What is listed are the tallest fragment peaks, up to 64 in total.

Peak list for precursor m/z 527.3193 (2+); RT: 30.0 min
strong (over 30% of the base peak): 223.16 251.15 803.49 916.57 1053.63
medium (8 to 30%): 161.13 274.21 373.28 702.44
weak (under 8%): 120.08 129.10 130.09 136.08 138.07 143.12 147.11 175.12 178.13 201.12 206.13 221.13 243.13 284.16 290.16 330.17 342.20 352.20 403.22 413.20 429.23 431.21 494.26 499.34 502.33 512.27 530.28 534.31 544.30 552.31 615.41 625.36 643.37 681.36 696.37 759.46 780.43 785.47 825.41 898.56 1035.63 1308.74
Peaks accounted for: no ion series assigned
Best candidate: none found

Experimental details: Origin (species): Homo sapiens. Conditions of this sample: material: laser-microdissected glomeruli (FFPE kidney biopsy). The peptides come from proteins digested with trypsin.